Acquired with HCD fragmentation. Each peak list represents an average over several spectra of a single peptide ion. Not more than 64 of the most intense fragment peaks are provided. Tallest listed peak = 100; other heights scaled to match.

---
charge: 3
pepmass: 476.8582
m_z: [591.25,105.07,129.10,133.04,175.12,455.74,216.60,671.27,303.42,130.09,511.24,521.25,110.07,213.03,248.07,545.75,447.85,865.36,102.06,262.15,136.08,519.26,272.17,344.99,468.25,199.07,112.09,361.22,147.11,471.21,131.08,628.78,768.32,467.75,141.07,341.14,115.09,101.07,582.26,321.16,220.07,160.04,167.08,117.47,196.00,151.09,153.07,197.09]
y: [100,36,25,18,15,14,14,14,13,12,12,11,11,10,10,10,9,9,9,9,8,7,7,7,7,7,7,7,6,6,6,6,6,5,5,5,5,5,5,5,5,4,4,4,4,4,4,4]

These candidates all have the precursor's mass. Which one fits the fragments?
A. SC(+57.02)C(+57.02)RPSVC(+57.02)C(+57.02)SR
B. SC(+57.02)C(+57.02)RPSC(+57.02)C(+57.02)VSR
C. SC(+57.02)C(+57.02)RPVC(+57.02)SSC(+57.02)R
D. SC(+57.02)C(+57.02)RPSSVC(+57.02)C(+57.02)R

B. Totals of matched b and y ions: 9 for A, 11 for B, 7 for C and 8 for D.

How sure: very strong
Assigned peaks:
mz,ion
112.09,immonium R-NH3
133.04,immonium C(cam)
175.12,y(1)
220.07,a(2)
248.07,b(2)
262.15,y(2)
341.14,y(5)^2
361.22,y(3)
447.85,y(10)^3
511.24,y(8)^2
521.25,y(4)
591.25,y(9)^2
671.27,y(10)^2
768.32,y(6)
865.36,y(7)